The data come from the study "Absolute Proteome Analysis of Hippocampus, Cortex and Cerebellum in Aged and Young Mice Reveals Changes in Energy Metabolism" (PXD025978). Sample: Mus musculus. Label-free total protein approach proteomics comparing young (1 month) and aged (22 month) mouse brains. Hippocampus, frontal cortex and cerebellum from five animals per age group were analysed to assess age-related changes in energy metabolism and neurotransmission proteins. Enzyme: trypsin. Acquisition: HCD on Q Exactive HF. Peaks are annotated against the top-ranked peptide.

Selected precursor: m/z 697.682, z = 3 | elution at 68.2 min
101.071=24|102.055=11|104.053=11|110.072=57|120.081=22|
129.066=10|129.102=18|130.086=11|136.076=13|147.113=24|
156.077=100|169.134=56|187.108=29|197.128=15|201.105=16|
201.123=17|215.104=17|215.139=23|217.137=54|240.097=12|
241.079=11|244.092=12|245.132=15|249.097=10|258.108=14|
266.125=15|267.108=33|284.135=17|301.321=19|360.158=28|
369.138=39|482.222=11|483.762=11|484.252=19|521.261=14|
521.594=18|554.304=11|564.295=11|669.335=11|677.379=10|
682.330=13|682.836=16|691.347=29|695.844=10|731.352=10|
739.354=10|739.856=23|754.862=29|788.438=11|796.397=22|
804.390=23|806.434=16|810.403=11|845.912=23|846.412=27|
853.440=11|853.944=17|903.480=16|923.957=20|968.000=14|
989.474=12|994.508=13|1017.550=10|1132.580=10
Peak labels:
ion	m/z
y1	156.077
immonium H	110.072
a2	217.137
y2-NH3	267.108
b13++	754.862
b3	360.158
b15-NH3++	846.412
immonium Q	101.071
b14++	804.390
b15-H2O++	845.912
y16++	923.957
y4	484.252
y2	284.135
y2-H2O	266.125
b2	245.132
b8	994.508
y17++	989.474
immonium E	102.055
immonium M	104.053
b11++	669.335
y12++	695.844
Best candidate: LMDLLDRHVEDGNVTVQH (0.99)
Modified residues: none | Calculated monoisotopic mass: 2090.0215 Da | Intensity explained: 44% | Bond coverage: 10 of 17 | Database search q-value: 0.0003 | Specificity: one end was not made by the enzyme | Order taken from the database: L4-D6, R7-H8, V9-D11, G12-N13, T15-V16